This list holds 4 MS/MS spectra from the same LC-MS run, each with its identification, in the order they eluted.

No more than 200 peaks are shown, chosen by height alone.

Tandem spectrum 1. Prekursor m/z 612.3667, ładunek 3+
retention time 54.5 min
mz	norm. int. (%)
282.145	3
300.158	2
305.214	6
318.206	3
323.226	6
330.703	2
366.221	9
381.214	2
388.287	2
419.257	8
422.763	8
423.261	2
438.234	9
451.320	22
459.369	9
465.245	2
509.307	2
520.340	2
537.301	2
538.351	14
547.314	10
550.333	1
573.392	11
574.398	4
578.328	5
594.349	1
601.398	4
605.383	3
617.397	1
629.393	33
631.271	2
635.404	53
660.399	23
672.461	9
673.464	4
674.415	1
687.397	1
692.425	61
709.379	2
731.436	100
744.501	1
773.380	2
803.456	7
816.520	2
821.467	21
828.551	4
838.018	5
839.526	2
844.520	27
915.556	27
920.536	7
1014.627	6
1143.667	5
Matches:
1. [TMTpro]-GAGGLAIAVEGPSK[TMTpro] | almost certain
Formula: C69[13C]14H141N17[15N]4O24 | Error: -1.5 ppm | Source protein: Filamin-A (FLNA, P21333) | Protein positions: 2267-2280 | Cleavage: one end was not made by the enzyme
Peak annotations: 282.15 (internal AVE-H2O), 300.16 (internal AVE), 305.21 (whole tag), 318.21 (y3(2+)), 451.32 (y1), 520.34 (y2-H2O), 538.35 (y2), 547.31 (b4), 617.40 (y3-H2O), 635.40 (y3), 660.40 (b5), 674.42 (y4-H2O), 692.43 (y4), 731.44 (b6), 803.46 (y5-H2O), 816.52 (a7), 821.47 (y5), 844.52 (b7), 915.56 (b8), 920.54 (y6), 1014.63 (b9), 1143.67 (b10)

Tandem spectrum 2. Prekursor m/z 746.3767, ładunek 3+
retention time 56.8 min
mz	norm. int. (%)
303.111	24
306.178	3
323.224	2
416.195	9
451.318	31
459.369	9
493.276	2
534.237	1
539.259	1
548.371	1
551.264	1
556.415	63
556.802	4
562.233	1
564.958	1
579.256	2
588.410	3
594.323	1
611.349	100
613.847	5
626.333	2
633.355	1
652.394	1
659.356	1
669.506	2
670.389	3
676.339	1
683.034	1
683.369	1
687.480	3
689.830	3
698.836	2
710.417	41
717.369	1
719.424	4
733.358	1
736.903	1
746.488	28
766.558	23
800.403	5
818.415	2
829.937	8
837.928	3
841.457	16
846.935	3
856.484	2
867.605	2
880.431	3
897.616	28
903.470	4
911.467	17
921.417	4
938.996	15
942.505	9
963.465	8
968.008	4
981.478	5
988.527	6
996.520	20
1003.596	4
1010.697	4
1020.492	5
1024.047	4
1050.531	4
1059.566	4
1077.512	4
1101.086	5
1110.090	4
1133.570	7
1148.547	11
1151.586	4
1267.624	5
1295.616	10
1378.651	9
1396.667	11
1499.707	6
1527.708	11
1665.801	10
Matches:
1. NMGLYGERVGAFTMVC[Carbamidomethyl]K[TMTpro] | almost certain
Formula: C91[13C]7H158N24[15N]2O27S3 | Error: -2.0 ppm | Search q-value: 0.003 | Source protein: Aspartate aminotransferase, mitochondrial (GOT2, P00505) | Protein positions: 280-296
Peak annotations: 303.11 (b3), 306.18 (y2(2+)), 416.20 (b4), 451.32 (y1), 539.26 (b10(2+)), 551.26 (a5), 562.23 (b5-NH3), 579.26 (b5), 594.32 (y2-NH3), 611.35 (y2), 689.83 (b13-H2O(2+)), 698.84 (b13(2+)), 710.42 (y3), 736.90 (y10(2+)), 829.94 (y12(2+)), 841.46 (y4), 911.47 (y13(2+)), 921.42 (b8), 942.51 (y5), 968.01 (y14(2+)), 996.52 (y15(2+)), 1020.49 (b9), 1077.51 (b10), 1148.55 (b11), 1267.62 (a12), 1295.62 (b12), 1378.65 (b13-H2O), 1396.67 (b13), 1499.71 (a14), 1527.71 (b14)

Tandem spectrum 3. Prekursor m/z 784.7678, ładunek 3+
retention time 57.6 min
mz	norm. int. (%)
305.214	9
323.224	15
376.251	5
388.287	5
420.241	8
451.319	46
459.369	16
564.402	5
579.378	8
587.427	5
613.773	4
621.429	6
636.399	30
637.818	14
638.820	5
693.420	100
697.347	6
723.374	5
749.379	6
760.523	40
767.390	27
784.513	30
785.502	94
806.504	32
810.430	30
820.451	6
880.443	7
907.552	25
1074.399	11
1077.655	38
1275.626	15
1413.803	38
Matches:
1. [TMTpro]-DRSSFYVN[Deamidated]GLTLGGQK[TMTpro] at M+1 | highly likely
Formula: C92[13C]14H169N23[15N]4O32 | Source protein: Profilin-1 (PFN1, P07737) | Protein positions: 55-70
Peak annotations: 305.21 (whole tag), 420.24 (b1), 451.32 (y1), 579.38 (y2), 636.40 (y3), 637.82 (b8(2+)), 693.42 (y4), 806.50 (y5), 880.44 (b5-NH3), 907.55 (y6), 1077.66 (y8)

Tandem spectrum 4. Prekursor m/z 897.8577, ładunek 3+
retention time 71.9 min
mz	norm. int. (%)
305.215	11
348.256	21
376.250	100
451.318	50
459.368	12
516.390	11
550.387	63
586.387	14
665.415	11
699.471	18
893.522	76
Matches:
1. [TMTpro]-APILIATDVASRGLDVEDVK[TMTpro] at M+1 | highly likely
Formula: C107[13C]14H206N26[15N]4O37
Peak annotations: 305.22 (whole tag), 348.26 (a1), 376.25 (b1), 451.32 (y1), 550.39 (y2), 586.39 (b3), 665.42 (y3), 699.47 (b4), 893.52 (y5)

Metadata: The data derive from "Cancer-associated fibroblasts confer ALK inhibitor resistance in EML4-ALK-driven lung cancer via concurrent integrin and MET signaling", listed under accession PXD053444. The sample was taken from Homo sapiens. Sample details: run type: fraction series; extract: whole proteome (no phospho-enrichment); tmt channels: vehicle (DMSO) or ALK inhibitor (AL1), monoculture or coculture with fibroblasts, 4 replicates each; fraction: 17. The proteins had been digested by trypsin. Data acquired on Q Exactive.